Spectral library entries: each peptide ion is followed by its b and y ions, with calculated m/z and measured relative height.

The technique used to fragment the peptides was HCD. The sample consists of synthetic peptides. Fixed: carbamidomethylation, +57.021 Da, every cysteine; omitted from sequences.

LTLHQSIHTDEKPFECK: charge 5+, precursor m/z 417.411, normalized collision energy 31
147.113 0.240 "y1"
215.139 0.244 "b2"
307.143 0.590 "y2"
340.657 0.649 "y5++"
404.705 0.095 "y6++"
430.864 0.127 "y10+++"
436.186 0.160 "y3"
469.226 0.149 "y7++"
526.740 0.069 "y8++"
540.256 0.106 "y13+++"
577.263 0.299 "y9++"
585.942 0.613 "y14+++"
645.793 0.175 "y10++"
646.312 0.135 "b16+++"
680.307 1.000 "y5"
745.851 0.067 "y12++"
808.402 0.083 "y6"
809.880 0.075 "y13++"
937.445 0.063 "y7"
1052.472 0.056 "y8"

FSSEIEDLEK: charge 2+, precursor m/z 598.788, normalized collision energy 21
147.113 0.193 "y1"
235.108 0.695 "b2"
451.182 0.094 "b4"
481.737 0.149 "y8++"
504.266 0.126 "y4"
525.253 0.168 "y9++"
564.266 0.087 "b5"
633.309 0.400 "y5"
746.393 0.479 "y6"
875.436 0.170 "y7"
962.468 1.000 "y8"
1049.500 0.323 "y9"

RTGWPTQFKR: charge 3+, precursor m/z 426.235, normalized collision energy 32
158.092 0.032 "b3++"
175.119 0.330 "y1"
225.645 0.017 "y3++"
251.132 0.067 "b4++"
258.156 0.025 "b2"
299.658 0.019 "b5++"
303.214 0.081 "y2"
315.178 0.254 "b3"
340.198 0.019 "y5++"
350.182 0.021 "b6++"
388.724 0.059 "y6++"
414.212 0.009 "b7++"
450.282 0.303 "y3"
501.257 1.000 "b4"
560.799 0.007 "y9++"
578.341 0.392 "y4"
679.389 0.351 "y5"
699.357 0.045 "b6"
776.441 0.134 "y6"
827.416 0.014 "b7"

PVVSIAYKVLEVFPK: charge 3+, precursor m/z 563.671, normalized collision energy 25
147.113 0.023 "y1"
197.128 0.286 "b2"
244.166 0.153 "y2"
296.197 0.076 "b3"
383.229 0.020 "b4"
391.234 0.032 "y3"
416.252 0.019 "y7++"
429.758 0.026 "b8++"
479.292 0.074 "b9++"
480.300 0.036 "y8++"
490.302 0.061 "y4"
496.313 0.019 "b5"
535.834 0.013 "b10++"
561.832 0.038 "y9++"
567.350 0.052 "b6"
597.350 0.067 "y10++"
600.355 0.025 "b11++"
619.345 0.055 "y5"
649.890 0.032 "b12++"
653.892 0.038 "y11++"
697.408 0.236 "y12++"
723.424 0.019 "b13++"
730.413 0.036 "b7"
732.429 0.136 "y6"
746.942 1.000 "y13++"
796.477 0.226 "y14++"
831.497 0.103 "y7"
858.508 0.015 "b8"
959.592 0.020 "y8"

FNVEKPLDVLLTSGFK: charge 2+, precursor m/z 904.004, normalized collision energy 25
147.113 0.024 "y1"
262.119 0.248 "b2"
361.187 0.173 "b3"
438.235 0.035 "y4"
490.230 0.215 "b4"
539.282 0.048 "y5"
618.325 0.080 "b5"
659.392 0.099 "y12++"
723.914 0.083 "y13++"
773.448 0.137 "y14++"
830.469 0.039 "y15++"
864.519 0.089 "y8"
1189.683 1.000 "y11"
1317.778 0.113 "y12"
1446.820 0.118 "y13"